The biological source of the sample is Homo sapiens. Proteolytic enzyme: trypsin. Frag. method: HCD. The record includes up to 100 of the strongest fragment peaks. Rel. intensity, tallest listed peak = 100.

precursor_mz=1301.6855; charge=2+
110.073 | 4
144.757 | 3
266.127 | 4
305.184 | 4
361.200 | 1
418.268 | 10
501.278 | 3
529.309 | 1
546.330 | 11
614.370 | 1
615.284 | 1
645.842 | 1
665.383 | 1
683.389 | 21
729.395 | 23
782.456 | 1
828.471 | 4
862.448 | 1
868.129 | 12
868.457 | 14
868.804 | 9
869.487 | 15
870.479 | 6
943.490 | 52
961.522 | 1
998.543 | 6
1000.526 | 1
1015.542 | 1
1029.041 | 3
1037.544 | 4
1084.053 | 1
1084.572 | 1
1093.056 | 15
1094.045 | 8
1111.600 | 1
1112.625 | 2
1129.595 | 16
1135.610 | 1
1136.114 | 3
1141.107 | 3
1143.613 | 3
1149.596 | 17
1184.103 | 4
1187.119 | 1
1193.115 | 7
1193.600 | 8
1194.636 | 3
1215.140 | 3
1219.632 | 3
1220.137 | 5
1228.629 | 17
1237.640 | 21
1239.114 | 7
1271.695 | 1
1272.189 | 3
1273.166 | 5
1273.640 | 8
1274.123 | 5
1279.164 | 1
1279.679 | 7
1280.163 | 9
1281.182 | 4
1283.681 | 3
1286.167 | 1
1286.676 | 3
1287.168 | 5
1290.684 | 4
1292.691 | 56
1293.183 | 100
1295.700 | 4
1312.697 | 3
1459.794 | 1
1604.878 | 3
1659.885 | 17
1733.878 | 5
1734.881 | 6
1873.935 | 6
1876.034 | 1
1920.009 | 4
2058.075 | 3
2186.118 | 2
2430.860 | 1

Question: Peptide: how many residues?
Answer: The peptide is 23 residues long.

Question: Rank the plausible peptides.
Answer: KTDRLDVDSLFSNIESVHQISAK (99%)

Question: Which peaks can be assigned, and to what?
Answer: 1293.183 = precursor-NH3²⁺; 1292.691 = precursor-H2O²⁺; 943.490 = b8; 729.395 = b6; 683.389 = y6; 1237.640 = y22²⁺; 1659.885 = y15; 1149.596 = b20²⁺; 1228.629 = b22²⁺; 1129.595 = y20²⁺; 869.487 = y8; 1093.056 = b19²⁺; 546.330 = y5; 418.268 = y4; 1273.640 = b11-NH3; 1193.115 = b21²⁺; 1734.881 = b15 M+1; 998.543 = y9; 1220.137 = b22-NH3²⁺; 1733.878 = b15; 1920.009 = b17; 1290.684 = b11; 1184.103 = b21-H2O²⁺; 266.127 = int HQ; 110.073 = immonium H; 828.471 = b7; 305.184 = y3; 1029.041 = b18²⁺; 1141.107 = b20-NH3²⁺; 1219.632 = b22-H2O²⁺; 1143.613 = b10; 1312.697 = y12; 501.278 = b4; 614.370 = b5; 782.456 = y7; 1111.600 = y10; 529.309 = y5-NH3; 1084.053 = b19-H2O²⁺; 1187.119 = y21²⁺; 645.842 = b11²⁺; 665.383 = y6-H2O

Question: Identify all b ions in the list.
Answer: b4, b5, b6, b7, b8, b10, b11, b15, b17, b18, b19, b20, b21 and b22.

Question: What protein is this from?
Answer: Rho guanine nucleotide exchange factor 38 (ARHGEF38, Q9NXL2), residues 128 to 150.

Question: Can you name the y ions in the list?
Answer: y3, y4, y5, y6, y7, y8, y9, y10, y12, y15, y20, y21 and y22.